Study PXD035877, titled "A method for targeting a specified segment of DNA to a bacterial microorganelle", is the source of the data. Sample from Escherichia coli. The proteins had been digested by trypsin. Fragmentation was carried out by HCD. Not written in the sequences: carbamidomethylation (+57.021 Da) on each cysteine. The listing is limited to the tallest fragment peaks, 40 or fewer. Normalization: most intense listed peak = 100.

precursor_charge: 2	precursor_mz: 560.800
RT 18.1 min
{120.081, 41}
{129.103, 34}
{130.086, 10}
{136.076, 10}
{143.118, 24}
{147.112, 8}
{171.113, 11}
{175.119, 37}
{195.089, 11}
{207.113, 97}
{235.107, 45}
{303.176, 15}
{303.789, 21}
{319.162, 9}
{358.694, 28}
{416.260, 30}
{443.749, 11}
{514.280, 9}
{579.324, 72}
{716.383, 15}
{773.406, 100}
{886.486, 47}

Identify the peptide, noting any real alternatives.
SFLGHYLGAR (confident, 99%)

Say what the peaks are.
y1+ at 175.119, y3+ at 303.176, y4+ at 416.260, y5+ at 579.324, y6+ at 716.383, y6++ at 358.694, y7+ at 773.406, y8+ at 886.486, y8++ at 443.749, b2+ at 235.107, a2+ at 207.113, int. LG-CO at 143.118, int. LG at 171.113, int. GH at 195.089, imm F at 120.081, imm Y at 136.076

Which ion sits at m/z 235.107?
m/z 235.107 is due to b2+, that is, the first 2 residues (SF), charge 1+.

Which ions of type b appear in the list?
b2.

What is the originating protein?
Serine transporter SdaC (sdaC, P0AAD7), residues 316 to 325.

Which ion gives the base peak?
That peak, m/z 773.406, is y7+: the last 7 residues (GHYLGAR), charge 1+.